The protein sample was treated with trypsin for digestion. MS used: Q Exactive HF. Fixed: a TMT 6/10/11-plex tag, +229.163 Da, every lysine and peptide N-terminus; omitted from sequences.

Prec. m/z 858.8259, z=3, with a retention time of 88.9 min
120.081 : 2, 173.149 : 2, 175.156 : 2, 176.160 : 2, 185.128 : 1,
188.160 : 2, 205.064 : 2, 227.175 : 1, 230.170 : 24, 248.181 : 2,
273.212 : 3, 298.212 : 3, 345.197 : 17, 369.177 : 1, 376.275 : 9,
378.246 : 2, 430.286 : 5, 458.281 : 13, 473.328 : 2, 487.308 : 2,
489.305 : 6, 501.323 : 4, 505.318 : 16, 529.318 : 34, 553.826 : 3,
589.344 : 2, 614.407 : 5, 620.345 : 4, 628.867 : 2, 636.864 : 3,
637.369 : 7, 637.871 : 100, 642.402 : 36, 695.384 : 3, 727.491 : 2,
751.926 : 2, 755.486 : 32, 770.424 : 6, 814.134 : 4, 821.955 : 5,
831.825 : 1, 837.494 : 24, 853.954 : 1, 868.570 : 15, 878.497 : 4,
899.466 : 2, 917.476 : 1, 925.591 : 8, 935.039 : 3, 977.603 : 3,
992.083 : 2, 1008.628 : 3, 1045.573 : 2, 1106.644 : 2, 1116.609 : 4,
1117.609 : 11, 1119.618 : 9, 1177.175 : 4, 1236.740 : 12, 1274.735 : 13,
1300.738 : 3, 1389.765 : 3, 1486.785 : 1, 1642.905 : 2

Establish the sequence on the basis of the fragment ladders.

With m/z 858.8259 and charge 3+, the precursor has a neutral mass of 2573.456 Da.

y series, read from the C-terminus, starting from water plus a proton (19.018):
y1 376.275: +357.257 = K(+229.16)
y2 505.318: +129.043 = E
y3 620.345: +115.027 = D
y4 977.603: +357.258 = K(+229.16)
y5 1106.644: +129.041 = E
y7 1274.735: +168.091 = possibly A + P (order not shown)
y8 1389.765: +115.030 = D
Taking the last y ion from MH+ leaves 1184.70 = a stretch of undetermined residues

Start at 1.007 (a proton) and follow the b series from the N-terminus:
b1 345.197: +344.190 = D with the terminal +229.16
b2 458.281: +113.084 = L/I
b3 529.318: +71.037 = A
b4 642.402: +113.084 = L/I
b5 755.486: +113.084 = L/I
b6 868.570: +113.084 = L/I
b7 925.591: +57.021 = G
b ion 1300.738: +375.147 = a stretch of undetermined residues

Joining the ladders at b 925.591 and y 1389.765: 260.11 = possibly L/I + M(+15.99), or P + Y (order not shown)

What the steps support is DLALLLG[260.11 Da]D[168.091 Da]EKDEK; they leave the rest open. Leu and Ile weigh the same, so both are written L.

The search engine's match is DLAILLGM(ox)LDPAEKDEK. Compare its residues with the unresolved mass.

Gap 260.11 -> M(ox)L (260.119)
Gap 168.091 -> PA (168.090)
Whole peptide: calculated 2573.459 Da, measured 2573.456.

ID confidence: 0.99
Fragment annotation: 637.871 (y7(2+)), 642.402 (b4), 529.318 (b3), 755.486 (b5), 837.494 (precursor-64(3+)), 230.170 (whole tag), 345.197 (b1), 505.318 (y2), 868.570 (b6), 458.281 (b2), 1274.735 (y7), 1236.740 (b10-64), 376.275 (y1), 925.591 (b7), 770.424 (int(PAEKD)), 489.305 (y4(2+)), 614.407 (a4), 430.286 (a2), 821.955 (y11-64(2+)), 620.345 (y3), 501.323 (a3), 1300.738 (b10), 695.384 (y8(2+)), 1008.628 (b8-64), 298.212 (int(LAI)), 553.826 (y5(2+)), 1389.765 (y8), 977.603 (y4), 727.491 (a5), 1642.905 (y11-64), 1106.644 (y5), 899.466 (int(PAEKDE)), 205.064 (int(GM(ox))), 628.867 (y7-18(2+)), 751.926 (y9(2+)), 589.344 (y6(2+)), 487.308 (y2-18), 853.954 (y11(2+)), 227.175 (int(IL)), 185.128 (int(LA))